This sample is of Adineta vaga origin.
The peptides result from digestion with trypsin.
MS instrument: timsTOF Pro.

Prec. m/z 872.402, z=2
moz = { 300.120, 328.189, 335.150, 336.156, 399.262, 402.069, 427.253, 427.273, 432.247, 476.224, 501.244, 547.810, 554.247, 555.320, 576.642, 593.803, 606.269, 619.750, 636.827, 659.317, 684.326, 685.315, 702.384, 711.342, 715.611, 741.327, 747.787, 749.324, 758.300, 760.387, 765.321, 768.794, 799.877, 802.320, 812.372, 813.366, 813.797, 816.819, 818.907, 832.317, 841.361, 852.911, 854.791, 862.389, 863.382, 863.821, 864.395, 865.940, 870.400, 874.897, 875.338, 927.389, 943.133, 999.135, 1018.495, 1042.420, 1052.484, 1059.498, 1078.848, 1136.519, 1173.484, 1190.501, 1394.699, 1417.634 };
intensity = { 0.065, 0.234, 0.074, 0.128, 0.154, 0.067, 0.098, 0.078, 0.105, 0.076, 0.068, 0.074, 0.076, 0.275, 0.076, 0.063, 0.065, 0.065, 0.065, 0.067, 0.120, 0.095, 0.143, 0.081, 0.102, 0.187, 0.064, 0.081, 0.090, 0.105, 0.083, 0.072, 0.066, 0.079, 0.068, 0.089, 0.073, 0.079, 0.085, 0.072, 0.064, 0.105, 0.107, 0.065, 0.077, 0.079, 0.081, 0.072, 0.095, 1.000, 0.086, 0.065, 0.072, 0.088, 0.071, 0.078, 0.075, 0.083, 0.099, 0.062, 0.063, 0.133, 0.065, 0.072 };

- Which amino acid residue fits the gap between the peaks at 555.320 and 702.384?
  That is a gap of 147.064, so it matches phenylalanine (F) (residue mass 147.068).

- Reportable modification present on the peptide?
  Yes, the peptide is modified: carbamidomethylation on C14.

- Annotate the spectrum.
  328.189 [b3]; 335.150 [y2]; 399.262 [a4]; 427.253 [b4]; 555.320 [b5]; 684.326 [y5]; 702.384 [b6]; 741.327 [y6]; 812.372 [y7]; 863.382 [prec-H2O++]; 927.389 [y8]; 1042.420 [y9]

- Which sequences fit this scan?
  IVDVQFDDAGSYVC(+57.02)R, near certain

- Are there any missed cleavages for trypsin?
  Zero missed sites.

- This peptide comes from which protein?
  Uncharacterized protein (XAT740_LOCUS18849, A0A814PUQ0, Adineta ricciae), residues 583 to 597; the same sequence is also encoded elsewhere (other genes: 4).

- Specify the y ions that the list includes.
  y2, y5, y6, y7, y8 and y9.